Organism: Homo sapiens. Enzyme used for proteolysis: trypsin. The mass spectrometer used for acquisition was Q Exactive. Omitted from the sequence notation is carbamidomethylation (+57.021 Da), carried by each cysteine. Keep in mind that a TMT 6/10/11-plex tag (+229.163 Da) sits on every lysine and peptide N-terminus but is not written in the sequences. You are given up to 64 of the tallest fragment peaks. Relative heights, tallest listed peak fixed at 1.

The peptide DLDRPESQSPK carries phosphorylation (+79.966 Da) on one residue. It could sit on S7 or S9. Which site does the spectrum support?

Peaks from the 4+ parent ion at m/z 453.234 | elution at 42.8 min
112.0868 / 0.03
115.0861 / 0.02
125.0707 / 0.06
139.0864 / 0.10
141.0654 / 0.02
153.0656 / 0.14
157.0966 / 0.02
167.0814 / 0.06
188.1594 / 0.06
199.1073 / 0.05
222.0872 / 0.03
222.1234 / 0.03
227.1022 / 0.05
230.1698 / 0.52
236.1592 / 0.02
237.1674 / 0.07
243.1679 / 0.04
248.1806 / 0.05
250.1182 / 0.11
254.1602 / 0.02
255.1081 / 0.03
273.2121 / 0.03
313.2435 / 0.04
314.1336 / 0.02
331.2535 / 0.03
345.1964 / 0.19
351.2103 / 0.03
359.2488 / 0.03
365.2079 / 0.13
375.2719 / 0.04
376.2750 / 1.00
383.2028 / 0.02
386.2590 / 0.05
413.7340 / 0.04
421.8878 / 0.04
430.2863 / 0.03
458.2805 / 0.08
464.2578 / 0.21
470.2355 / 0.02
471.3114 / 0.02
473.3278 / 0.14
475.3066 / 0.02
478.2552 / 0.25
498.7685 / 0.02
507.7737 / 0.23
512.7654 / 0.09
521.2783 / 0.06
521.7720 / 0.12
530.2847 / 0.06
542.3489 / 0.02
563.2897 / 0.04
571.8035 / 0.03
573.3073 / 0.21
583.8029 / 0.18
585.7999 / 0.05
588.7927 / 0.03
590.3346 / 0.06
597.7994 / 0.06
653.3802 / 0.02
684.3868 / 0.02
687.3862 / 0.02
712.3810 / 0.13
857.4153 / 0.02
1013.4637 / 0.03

Ion evidence (b7++ at 521.7720 and b8++ at 585.7999) fits S9, not S7. Assigned site S9: DLDRPESQS[Phospho]PK.

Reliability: 95%
Next best: DLDRPES[Phospho]QSPK 5%
Labelled peaks for the leading candidate:
- 112.0868: immonium R-NH3
- 199.1073: internal PE-CO
- 227.1022: internal PE
- 230.1698: intact tag
- 237.1674: y2++
- 254.1602: internal RP
- 314.1336: internal PES
- 345.1964: b1
- 359.2488: y1-NH3
- 365.2079: b4++
- 376.2750: y1
- 383.2028: internal RPE
- 413.7340: b5++
- 430.2863: a2
- 458.2805: b2
- 470.2355: internal RPES
- 473.3278: y2
- 478.2552: b6++
- 512.7654: b7-H2O++
- 521.7720: b7++
- 542.3489: y3-H3PO4
- 573.3073: b3
- 585.7999: b8++
- 712.3810: b4-NH3